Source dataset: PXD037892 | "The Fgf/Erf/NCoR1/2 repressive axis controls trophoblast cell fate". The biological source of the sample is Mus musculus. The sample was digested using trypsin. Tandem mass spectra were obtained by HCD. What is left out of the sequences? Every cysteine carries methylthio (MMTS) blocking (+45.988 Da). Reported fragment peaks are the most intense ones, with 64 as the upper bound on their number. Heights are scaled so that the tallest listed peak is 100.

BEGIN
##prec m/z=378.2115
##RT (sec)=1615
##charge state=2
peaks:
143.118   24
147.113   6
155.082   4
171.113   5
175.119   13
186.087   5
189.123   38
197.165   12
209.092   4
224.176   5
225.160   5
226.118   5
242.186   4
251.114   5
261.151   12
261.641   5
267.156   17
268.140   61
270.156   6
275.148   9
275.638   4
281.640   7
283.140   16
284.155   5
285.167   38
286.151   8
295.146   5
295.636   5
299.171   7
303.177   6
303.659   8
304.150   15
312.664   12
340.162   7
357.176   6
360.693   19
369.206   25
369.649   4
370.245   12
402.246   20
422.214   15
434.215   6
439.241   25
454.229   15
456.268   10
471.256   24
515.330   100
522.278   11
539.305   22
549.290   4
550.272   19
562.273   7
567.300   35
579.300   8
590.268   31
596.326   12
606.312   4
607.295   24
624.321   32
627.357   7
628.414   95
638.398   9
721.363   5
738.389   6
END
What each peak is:
b_2-NH3	268.140
b_2	285.167
y_2	189.123
b_5	567.300
b_6	624.321
b_4	439.241
precursor-H2O²⁺	369.206
b_6-NH3	607.295
y_5	471.256
a_5	539.305
b_5-NH3	550.272
b_2-H2O	267.156
int. PGQ	283.140
b_4-NH3	422.214
b_6-NH3²⁺	304.150
y_5-NH3	454.229
b_6²⁺	312.664
a_6	596.326
b_5-H2O²⁺	275.148
b_6-H2O²⁺	303.659
y_3-H2O	299.171
int. PGQG	340.162
y_6	627.357
y_4-NH3	357.176
b_5²⁺	284.155
int. GQ	186.087
y_2-H2O	171.113
b_5-H2O	549.290
b_5-NH3²⁺	275.638
b_6-H2O	606.312
int. PG	155.082
Ranking: {"QRPGQGL": "fairly high"}
PTMs: none | Elemental formula: C31H54N12O10 | Calculated monoisotopic mass: 754.4086 Da | Intensity explained: 52% | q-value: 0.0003 | Cleavage: one end was not made by the enzyme | Order taken from the database: P3-G4